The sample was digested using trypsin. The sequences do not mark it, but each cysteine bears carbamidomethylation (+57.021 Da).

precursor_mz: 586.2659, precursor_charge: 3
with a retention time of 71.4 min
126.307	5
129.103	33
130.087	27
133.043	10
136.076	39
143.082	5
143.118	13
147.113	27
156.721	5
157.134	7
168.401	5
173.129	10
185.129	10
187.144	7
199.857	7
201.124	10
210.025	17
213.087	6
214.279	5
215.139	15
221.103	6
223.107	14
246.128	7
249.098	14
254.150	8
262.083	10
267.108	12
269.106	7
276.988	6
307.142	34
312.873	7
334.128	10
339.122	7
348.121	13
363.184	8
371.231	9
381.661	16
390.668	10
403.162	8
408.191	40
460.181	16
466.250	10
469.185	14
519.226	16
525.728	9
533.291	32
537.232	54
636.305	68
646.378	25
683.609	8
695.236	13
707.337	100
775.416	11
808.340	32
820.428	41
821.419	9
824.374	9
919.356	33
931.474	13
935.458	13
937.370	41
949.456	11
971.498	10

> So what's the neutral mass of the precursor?
That works out to 1755.776 Da: (m/z − 1.00728) × 3.

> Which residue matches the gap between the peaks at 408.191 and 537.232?
The gap comes to 129.041. The residue that fits is glutamate (E), residue mass 129.043.

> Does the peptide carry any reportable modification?
No, none.

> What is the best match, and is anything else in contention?
EHMHCIEIAVETCK [very strong]

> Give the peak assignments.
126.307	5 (unassigned)
129.103	33 (y1-H2O)
130.087	27 (y1-NH3)
133.043	10 (immonium C(cam))
136.076	39 (unassigned)
143.082	5 (unassigned)
143.118	13 (unassigned)
147.113	27 (y1)
156.721	5 (unassigned)
157.134	7 (internal-IA-CO)
168.401	5 (unassigned)
173.129	10 (unassigned)
185.129	10 (internal-IA)
187.144	7 (unassigned)
199.857	7 (unassigned)
201.124	10 (unassigned)
210.025	17 (unassigned)
213.087	6 (unassigned)
214.279	5 (unassigned)
215.139	15 (unassigned)
221.103	6 (unassigned)
223.107	14 (unassigned)
246.128	7 (unassigned)
249.098	14 (b2-H2O)
254.150	8 (unassigned)
262.083	10 (internal-TC)
267.108	12 (b2)
269.106	7 (internal-HM)
276.988	6 (unassigned)
307.142	34 (y2)
312.873	7 (unassigned)
334.128	10 (unassigned)
339.122	7 (b5-H2O++)
348.121	13 (b5++)
363.184	8 (unassigned)
371.231	9 (unassigned)
381.661	16 (unassigned)
390.668	10 (unassigned)
403.162	8 (internal-CIE)
408.191	40 (y3)
460.181	16 (b7-H2O++)
466.250	10 (unassigned)
469.185	14 (b7++)
519.226	16 (y4-H2O)
525.728	9 (b8++)
533.291	32 (unassigned)
537.232	54 (y4)
636.305	68 (y5)
646.378	25 (unassigned)
683.609	8 (unassigned)
695.236	13 (b5)
707.337	100 (y6)
775.416	11 (unassigned)
808.340	32 (unassigned)
820.428	41 (y7)
821.419	9 (unassigned)
824.374	9 (unassigned)
919.356	33 (b7-H2O)
931.474	13 (unassigned)
935.458	13 (unassigned)
937.370	41 (b7)
949.456	11 (y8)
971.498	10 (unassigned)
Probable second peptide in the scan: RGFSTSSTCEIGLSEK (3+), giving y3 = 363.184 | y5 = 533.291 | y6 = 646.378 | y7 = 775.416